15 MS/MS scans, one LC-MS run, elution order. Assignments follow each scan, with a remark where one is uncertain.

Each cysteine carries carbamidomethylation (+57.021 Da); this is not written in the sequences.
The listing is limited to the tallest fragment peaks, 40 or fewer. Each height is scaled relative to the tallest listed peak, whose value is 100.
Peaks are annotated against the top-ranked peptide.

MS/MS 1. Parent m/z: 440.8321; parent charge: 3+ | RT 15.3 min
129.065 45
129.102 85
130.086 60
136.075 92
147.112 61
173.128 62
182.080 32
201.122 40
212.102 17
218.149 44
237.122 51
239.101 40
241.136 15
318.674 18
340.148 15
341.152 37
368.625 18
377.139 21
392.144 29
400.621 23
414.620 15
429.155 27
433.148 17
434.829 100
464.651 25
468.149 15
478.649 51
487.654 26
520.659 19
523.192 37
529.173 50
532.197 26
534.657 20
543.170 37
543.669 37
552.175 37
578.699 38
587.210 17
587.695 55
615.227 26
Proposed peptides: none found

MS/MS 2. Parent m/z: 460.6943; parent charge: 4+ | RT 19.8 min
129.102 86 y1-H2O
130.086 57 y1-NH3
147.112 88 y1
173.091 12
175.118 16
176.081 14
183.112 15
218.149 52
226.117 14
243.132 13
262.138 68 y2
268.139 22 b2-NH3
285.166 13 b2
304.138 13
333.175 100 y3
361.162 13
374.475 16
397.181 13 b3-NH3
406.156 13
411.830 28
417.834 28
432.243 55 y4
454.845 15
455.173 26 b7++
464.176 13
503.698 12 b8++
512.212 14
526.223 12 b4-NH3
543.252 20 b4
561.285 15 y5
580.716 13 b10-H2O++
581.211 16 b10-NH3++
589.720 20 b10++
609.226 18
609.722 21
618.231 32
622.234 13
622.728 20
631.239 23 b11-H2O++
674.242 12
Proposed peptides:
1) QREEQAEPDGTEVADK with a calcium ion in place of two protons (+37.947 Da) (unlocalised), probability 0.90

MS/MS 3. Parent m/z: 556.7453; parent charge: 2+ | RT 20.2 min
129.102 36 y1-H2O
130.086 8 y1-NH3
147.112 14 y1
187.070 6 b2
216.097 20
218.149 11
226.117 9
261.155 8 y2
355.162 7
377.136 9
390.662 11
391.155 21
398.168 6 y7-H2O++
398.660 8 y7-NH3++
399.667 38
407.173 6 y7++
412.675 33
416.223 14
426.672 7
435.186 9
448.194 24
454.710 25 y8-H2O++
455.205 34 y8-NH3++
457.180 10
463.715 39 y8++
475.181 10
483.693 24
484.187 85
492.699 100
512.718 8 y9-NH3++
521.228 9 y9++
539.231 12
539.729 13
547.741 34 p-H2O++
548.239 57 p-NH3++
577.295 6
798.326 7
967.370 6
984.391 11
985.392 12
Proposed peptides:
1) ADIAESQVNK with a calcium ion in place of two protons (+37.947 Da); the site is not settled, probability 0.90

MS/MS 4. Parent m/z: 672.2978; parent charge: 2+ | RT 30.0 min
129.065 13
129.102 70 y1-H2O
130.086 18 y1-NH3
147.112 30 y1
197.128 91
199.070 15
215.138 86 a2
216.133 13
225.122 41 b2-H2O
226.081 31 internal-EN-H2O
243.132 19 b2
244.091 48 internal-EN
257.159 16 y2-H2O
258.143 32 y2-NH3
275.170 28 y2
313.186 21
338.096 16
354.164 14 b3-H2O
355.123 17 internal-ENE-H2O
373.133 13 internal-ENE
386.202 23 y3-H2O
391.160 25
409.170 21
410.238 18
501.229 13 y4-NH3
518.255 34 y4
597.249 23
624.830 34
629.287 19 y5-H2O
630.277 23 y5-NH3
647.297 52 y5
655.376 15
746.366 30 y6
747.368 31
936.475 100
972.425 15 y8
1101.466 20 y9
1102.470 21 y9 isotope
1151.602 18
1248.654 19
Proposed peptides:
1) ELEN[Ammonia-loss]EVENEQK, probability 0.75
2) other, probability 0.25

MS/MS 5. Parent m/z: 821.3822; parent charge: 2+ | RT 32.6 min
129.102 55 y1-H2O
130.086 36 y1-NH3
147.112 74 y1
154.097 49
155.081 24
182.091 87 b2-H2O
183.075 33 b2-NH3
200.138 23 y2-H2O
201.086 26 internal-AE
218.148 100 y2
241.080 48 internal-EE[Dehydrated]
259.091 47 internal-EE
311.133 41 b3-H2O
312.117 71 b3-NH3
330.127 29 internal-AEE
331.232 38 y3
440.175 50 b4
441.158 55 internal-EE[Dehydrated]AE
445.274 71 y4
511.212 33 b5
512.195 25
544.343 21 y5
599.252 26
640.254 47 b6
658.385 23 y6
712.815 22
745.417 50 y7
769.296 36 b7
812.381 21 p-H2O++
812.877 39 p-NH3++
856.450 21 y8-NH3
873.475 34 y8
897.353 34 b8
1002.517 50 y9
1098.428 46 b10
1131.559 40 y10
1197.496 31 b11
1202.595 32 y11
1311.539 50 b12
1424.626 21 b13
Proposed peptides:
1) QAEE[Dehydrated]AEEQSNVNLAK, probability 0.65
2) QAE[Dehydrated]EAEEQSNVNLAK, probability 0.10
3) QAEEAE[Dehydrated]EQSNVNLAK, probability 0.10

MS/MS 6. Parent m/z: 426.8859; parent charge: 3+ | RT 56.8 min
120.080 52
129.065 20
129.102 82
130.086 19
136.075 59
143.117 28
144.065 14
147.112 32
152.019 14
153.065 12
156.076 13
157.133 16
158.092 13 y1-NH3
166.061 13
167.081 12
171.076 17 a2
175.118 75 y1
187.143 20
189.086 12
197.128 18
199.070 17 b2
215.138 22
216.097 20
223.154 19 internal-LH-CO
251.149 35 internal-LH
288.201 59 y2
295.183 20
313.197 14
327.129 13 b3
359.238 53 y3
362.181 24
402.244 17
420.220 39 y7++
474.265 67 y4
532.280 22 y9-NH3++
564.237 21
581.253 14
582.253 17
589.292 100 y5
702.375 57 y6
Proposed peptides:
1) D[Dehydrated]TQLHLDDALR, probability 0.55
2) DT[Dehydrated]QLHLDDALR, probability 0.30
3) other, probability 0.15

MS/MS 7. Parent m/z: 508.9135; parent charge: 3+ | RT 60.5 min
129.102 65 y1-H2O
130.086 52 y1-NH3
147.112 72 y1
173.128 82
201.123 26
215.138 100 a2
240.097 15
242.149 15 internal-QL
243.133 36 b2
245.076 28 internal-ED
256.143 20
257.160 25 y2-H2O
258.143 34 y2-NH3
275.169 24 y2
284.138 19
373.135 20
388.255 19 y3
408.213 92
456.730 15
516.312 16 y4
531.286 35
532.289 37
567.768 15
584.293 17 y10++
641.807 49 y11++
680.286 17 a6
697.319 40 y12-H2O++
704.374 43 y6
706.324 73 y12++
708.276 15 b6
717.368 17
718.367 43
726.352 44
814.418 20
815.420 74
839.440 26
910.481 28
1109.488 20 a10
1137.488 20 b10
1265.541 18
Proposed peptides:
1) IEDEQALGMQLQK + a sodium ion in place of a proton (+21.982 Da) (site open), probability 0.90

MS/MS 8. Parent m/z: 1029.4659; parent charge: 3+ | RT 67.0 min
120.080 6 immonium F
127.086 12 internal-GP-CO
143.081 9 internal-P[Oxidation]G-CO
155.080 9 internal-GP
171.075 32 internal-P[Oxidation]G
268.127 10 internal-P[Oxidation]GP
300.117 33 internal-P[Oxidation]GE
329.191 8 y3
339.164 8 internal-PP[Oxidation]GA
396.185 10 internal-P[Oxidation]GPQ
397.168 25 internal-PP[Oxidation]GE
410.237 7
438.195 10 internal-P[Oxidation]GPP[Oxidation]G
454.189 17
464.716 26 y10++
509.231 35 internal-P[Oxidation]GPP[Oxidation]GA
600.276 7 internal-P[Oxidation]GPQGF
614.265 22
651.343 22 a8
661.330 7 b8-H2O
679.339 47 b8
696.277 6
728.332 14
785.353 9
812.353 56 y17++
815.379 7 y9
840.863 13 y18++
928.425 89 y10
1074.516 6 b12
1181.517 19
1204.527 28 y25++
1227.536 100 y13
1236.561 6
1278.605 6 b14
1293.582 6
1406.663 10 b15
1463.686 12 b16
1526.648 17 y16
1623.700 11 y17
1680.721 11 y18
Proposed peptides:
1) GLP[Oxidation]GPP[Oxidation]GAP[Oxidation]GPQGFQGPP[Oxidation]GEP[Oxidation]GEP[Oxidation]GGSGPMGPR, probability 0.30
2) other, probability 0.70

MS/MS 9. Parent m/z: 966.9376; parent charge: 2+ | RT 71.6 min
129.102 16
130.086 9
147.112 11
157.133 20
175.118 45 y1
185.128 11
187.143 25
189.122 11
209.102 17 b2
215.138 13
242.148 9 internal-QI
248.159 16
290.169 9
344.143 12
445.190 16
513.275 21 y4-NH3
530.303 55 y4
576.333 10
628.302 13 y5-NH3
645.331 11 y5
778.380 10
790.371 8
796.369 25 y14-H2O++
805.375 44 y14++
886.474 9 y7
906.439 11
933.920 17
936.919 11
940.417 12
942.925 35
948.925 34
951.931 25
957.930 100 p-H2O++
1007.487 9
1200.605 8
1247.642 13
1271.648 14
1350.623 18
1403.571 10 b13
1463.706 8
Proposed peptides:
1) HADSVAELGEQIDNLQR with a calcium ion in place of two protons (+37.947 Da) (unlocalised), probability 0.40
2) other, probability 0.60

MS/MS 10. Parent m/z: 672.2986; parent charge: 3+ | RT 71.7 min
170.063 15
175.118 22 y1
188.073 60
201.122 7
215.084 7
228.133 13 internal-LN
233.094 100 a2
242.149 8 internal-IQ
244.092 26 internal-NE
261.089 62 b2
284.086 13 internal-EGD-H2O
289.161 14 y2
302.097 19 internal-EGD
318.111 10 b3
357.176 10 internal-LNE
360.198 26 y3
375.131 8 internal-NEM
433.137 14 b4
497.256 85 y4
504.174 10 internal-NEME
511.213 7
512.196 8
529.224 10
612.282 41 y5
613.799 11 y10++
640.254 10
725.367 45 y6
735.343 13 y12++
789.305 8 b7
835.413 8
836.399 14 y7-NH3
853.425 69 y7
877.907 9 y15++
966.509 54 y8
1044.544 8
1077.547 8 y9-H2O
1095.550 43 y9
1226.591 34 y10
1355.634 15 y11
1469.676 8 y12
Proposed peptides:
1) MEGDLNEMEIQLN[Deamidated]HANR, probability 0.99
PTMs: deamidation on N13
Precursor error: -7.2 ppm
Intensity explained: 85%
Residues the ladder does not order: M1-E2

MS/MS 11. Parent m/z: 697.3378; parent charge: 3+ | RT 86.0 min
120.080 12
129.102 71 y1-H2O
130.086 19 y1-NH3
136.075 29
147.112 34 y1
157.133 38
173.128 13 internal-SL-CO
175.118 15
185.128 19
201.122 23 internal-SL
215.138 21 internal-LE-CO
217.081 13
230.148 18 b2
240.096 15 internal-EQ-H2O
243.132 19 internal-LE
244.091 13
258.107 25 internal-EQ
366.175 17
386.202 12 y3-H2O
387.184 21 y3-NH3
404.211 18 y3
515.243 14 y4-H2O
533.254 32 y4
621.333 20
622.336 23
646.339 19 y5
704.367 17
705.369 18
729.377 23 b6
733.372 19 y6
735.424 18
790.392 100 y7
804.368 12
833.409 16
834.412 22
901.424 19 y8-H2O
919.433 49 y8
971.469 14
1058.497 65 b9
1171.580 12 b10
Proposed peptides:
1) TKLEQQ[Deamidated]VDDLEGSLEQEK, probability 0.55
2) TKLEQ[Deamidated]QVDDLEGSLEQEK, probability 0.45

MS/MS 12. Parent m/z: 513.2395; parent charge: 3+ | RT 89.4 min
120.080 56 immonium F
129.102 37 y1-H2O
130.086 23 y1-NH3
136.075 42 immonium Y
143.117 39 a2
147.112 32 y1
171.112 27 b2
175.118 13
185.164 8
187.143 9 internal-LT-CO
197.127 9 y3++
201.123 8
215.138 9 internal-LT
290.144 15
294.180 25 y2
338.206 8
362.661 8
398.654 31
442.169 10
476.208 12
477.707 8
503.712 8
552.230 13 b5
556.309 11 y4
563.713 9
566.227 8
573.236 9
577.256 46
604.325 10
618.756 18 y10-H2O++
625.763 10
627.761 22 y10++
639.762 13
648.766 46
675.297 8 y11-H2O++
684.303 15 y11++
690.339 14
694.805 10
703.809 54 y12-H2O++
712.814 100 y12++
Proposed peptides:
1) LGLTEEDSVYVFK plus a calcium ion in place of two protons (+37.947 Da), site not determined, probability 0.90

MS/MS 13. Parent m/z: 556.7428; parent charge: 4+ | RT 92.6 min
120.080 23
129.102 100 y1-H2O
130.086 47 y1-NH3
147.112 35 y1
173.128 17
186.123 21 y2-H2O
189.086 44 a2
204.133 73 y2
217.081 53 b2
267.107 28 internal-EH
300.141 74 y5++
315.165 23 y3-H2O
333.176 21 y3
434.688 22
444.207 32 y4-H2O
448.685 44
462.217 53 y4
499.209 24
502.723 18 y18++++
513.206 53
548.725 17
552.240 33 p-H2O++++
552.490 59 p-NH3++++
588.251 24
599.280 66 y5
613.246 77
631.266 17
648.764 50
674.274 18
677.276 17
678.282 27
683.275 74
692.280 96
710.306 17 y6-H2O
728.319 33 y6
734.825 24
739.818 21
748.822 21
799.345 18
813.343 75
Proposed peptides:
1) SELQASLEEAEASLEHEEGK and a calcium ion in place of two protons (+37.947 Da), position not fixed by the fragments, probability 0.40
2) other, probability 0.60

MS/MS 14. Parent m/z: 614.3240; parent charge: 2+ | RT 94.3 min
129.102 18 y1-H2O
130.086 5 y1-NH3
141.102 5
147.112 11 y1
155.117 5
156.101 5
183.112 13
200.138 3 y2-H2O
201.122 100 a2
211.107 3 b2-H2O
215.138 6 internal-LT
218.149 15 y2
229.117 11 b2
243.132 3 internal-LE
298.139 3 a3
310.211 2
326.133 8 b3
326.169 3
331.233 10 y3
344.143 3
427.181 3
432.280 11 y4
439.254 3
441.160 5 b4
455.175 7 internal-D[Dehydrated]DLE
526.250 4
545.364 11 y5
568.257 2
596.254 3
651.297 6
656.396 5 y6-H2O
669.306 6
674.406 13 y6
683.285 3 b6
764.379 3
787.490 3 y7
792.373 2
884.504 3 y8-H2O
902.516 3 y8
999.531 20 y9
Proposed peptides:
1) DID[Dehydrated]DLELTLAK, probability 0.50
2) DIDD[Dehydrated]LELTLAK, probability 0.40

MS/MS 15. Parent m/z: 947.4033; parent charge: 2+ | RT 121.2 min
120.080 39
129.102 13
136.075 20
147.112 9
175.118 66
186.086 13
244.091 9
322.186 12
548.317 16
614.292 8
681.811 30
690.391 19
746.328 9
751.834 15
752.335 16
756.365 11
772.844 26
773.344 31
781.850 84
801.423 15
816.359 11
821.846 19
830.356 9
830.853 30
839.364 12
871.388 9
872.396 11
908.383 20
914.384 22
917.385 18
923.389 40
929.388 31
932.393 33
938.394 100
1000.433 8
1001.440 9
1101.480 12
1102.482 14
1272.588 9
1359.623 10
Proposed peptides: none found

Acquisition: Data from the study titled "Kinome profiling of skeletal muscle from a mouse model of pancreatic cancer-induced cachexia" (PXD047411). Sample species: Mus musculus. Quadriceps lysate (1 mg protein) enriched on multiplexed kinase inhibitor beads, then reduced, alkylated and digested with trypsin; C18 cleanup; nanoLC C18 120-min gradient; Orbitrap data-dependent acquisition with HCD. Sample conditions: strain: C57BL/6J; material: quadriceps muscle; extract: multiplexed kinase inhibitor bead enrichment. Protease for the digest: trypsin. Spectra were acquired by HCD fragmentation; the instrument was Q Exactive HF.